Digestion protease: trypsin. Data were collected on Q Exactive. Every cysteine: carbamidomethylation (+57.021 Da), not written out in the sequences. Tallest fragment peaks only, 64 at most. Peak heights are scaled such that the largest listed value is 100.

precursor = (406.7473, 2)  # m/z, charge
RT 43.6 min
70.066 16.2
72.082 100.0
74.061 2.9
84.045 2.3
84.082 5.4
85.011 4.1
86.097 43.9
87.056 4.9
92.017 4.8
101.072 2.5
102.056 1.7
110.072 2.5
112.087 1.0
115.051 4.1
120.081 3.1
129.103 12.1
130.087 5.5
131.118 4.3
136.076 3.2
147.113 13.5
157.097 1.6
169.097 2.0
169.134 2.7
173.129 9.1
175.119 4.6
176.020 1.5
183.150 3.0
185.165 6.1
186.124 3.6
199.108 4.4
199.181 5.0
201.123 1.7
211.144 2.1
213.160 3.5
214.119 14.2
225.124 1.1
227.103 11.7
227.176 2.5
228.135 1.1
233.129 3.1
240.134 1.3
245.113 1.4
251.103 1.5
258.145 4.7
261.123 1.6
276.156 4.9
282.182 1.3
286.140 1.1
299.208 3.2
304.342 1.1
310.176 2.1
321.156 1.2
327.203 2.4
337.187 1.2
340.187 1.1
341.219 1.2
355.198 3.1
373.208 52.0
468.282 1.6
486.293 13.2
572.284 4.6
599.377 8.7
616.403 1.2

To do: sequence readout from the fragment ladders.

Charge 2+ and m/z 406.7473 put the neutral mass of the precursor at 811.480 Da.

y ladder from the C-terminus, baseline water + proton = 19.018:
y1 147.113: +128.095 = K
y2 276.156: +129.043 = E
y3 373.208: +97.052 = P
y4 486.293: +113.085 = L/I
y5 599.377: +113.084 = L/I
Remainder from the last y ion to MH+: 213.11 = a gap that fits G + R, or N + V (order open)

In the b series, reading runs from the N-terminus and begins at a proton (1.007):
b(n) 115.051: +114.044 = tentatively N, or G + G
b(n) 214.119: +99.068 = V
b(n) 327.203: +113.084 = L/I

Result: <114.044>VLLPEK, incomplete where a mass is shown. Each L may be isoleucine.

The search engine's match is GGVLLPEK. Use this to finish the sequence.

Gap 114.044 -> GG (114.043)
The peptide's calculated mass is 811.480 Da.

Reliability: firm
Interpreted peaks:
72.082 → immonium V
373.208 → y3
86.097 → immonium L/I
70.066 → immonium P
214.119 → b3
147.113 → y1
486.293 → y4
129.103 → y1-18
227.103 → int PE
599.377 → y5
185.165 → int VL-28
130.087 → y1-17
84.082 → immonium K-17
199.181 → int LL-28
276.156 → y2
87.056 → a2
258.145 → y2-18
199.108 → int PE-28
115.051 → b2
186.124 → a3
213.160 → int VL
299.208 → a4
355.198 → y3-18
183.150 → int LP-28
227.176 → int LL
327.203 → b4
84.045 → immonium E-18
211.144 → int LP
102.056 → immonium E
468.282 → y4-18
157.097 → int GV
340.187 → int LPE